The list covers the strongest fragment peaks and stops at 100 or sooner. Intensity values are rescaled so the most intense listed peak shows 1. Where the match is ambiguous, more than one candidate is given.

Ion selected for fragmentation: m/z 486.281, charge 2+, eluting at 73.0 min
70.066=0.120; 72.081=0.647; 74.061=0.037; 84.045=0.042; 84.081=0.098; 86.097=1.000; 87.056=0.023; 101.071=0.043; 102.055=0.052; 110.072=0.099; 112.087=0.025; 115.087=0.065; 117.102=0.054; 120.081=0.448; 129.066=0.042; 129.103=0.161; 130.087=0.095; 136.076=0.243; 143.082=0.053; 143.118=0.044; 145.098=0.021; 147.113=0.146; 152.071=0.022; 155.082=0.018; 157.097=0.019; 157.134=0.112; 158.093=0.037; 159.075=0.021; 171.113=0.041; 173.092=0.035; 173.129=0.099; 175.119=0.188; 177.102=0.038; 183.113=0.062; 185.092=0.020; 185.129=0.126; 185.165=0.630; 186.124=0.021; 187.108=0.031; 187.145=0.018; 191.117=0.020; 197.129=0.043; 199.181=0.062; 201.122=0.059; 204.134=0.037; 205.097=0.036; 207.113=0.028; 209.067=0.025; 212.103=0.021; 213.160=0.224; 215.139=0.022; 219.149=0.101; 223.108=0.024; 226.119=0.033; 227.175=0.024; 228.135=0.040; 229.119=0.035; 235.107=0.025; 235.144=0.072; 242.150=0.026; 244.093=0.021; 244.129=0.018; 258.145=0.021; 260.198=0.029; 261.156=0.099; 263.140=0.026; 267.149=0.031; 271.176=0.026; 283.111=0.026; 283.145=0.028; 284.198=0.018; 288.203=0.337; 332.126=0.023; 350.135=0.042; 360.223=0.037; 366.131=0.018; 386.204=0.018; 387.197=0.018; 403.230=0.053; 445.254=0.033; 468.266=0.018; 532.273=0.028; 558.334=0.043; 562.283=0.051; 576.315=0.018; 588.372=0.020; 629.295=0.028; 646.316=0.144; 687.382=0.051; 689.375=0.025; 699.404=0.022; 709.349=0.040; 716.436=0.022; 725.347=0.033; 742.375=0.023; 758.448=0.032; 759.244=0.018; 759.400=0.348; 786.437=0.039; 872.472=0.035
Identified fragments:
86.10 immonium L/I
72.08 immonium V
185.17 a2+
759.40 y6+
288.20 y2+
213.16 b2+
175.12 y1+
646.32 y5+
199.18 int. IL-CO
201.12 int. DL-CO
403.23 y3+
102.06 immonium E
84.05 immonium E-H2O
228.14 int. LN
158.09 y1-NH3+
229.12 int. DL
532.27 y4+
629.30 y5-NH3+
271.18 y2-NH3+
112.09 immonium R-NH3
227.18 int. IL
742.38 y6-NH3+
87.06 immonium N
244.09 int. NE
386.20 y3-NH3+
Candidates:
- VILNEDLR, 0.99
Elemental formula: C42H74N12O14
Calculated monoisotopic mass: 970.5447 Da
Matched intensity: 51%
Protein's organism: Caenorhabditis elegans
Neutral mass: 970.547 Da
Residues the ladder does not order: V1-I2

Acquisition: Species listed for the study: Caenorhabditis elegans and Homo sapiens. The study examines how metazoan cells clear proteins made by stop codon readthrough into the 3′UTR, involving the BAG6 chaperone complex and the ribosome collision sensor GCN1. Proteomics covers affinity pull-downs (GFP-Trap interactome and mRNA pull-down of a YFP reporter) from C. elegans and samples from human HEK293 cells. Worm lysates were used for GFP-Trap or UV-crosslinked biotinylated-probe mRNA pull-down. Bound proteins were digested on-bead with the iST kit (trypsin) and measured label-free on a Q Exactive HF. Proteins were cut into peptides with trypsin. The mass spectrometer used was Q Exactive HF, with HCD as the fragmentation method.